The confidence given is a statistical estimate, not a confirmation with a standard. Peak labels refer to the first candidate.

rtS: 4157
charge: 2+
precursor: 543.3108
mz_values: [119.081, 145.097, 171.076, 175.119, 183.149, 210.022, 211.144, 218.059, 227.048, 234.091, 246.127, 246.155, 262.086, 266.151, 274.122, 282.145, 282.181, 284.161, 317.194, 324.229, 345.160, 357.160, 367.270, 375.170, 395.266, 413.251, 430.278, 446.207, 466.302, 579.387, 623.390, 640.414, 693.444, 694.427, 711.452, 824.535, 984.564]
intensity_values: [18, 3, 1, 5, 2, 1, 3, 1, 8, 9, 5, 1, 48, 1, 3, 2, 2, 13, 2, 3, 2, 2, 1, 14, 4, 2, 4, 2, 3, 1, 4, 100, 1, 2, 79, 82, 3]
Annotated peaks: 175.119 [y1 +R], 246.155 [y2 +A], 317.194 [y3 +A], 430.278 [y4 +L], 640.414 [y6 +PI], 711.452 [y7 +A], 824.535 [y8 +I], 984.564 [y9 +C[+57.0215]], 262.086 [b2 +TC[+57.0215]], 375.170 [b3 +I], 446.207 [b4 +A], 413.251 [y4-NH3], 623.390 [y6-NH3], 694.427 [y7-NH3], 357.160 [b3-H2O], 234.091 [a2], 183.149 [int. PI-CO], 211.144 [int. PI], 246.127 [int. C[+57.0215]I-CO], 274.122 [int. C[+57.0215]I], 282.181 [int. IAP], 324.229 [int. PIL], 345.160 [int. C[+57.0215]IA], 395.266 [int. IAPI], 466.302 [int. PILAA]
Best hit: TC[+57.0215]IAPILAAR (99%)
PTMs: carbamidomethylation on C2
Elemental formula: C47H84N14O13S
Monoisotopic mass: 1084.6063 Da
Precursor mass error: +0.7 ppm
Intensity explained: 88%
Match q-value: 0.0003
Specificity: one end was not made by the enzyme
Order taken from the database: P5-I6

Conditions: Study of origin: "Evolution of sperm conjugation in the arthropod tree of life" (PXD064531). Proteins were cut into peptides with trypsin. Which instrument? Orbitrap Fusion Lumos.